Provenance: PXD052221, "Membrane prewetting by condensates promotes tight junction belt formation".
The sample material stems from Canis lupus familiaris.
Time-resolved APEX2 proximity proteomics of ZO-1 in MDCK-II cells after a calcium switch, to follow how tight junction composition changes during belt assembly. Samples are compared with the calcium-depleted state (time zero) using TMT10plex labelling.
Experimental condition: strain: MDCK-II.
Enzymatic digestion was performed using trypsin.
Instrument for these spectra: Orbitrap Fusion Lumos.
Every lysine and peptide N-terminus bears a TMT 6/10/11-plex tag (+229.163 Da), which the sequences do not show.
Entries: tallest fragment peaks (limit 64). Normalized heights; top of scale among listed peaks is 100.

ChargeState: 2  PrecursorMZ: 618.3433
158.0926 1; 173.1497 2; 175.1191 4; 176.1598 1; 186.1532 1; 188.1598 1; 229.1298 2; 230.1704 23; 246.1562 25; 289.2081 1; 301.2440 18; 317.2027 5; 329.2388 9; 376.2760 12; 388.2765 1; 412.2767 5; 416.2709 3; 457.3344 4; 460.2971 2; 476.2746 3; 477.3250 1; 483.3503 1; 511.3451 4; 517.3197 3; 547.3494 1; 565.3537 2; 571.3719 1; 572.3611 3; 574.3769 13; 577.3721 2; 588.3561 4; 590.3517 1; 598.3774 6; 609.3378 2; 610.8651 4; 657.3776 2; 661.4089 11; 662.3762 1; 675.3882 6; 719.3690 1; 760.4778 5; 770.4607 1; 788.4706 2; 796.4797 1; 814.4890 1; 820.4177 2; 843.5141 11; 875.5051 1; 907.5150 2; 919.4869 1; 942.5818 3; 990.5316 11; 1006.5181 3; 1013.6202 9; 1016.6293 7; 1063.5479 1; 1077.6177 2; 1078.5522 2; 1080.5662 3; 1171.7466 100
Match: SVTASLSDAR
Confidence: near certain, 99%
Mods: only the fixed ones
Molecular formula: C48[13C]4H91N14[15N]O19
Precursor mass error: +0.0 ppm
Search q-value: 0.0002
Protein's organism: Canis lupus
Peak identities:
| m/z | ion |
|---|---|
| 175.1191 | y1 |
| 246.1562 | y2 |
| 719.3690 | y7 |
| 820.4177 | y8 |
| 919.4869 | y9 |
| 317.2027 | b1 |
| 416.2709 | b2 |
| 517.3197 | b3 |
| 588.3561 | b4 |
| 675.3882 | b5 |
| 788.4706 | b6 |
| 875.5051 | b7 |
| 990.5316 | b8 |
| 158.0926 | y1-NH3 |
| 229.1298 | y2-NH3 |
| 657.3776 | b5-H2O |
| 770.4607 | b6-H2O |
| 289.2081 | a1 |
| 388.2765 | a2 |
| 760.4778 | a6 |
| 609.3378 | prec-H2O++ |
| 230.1704 | cleaved tag |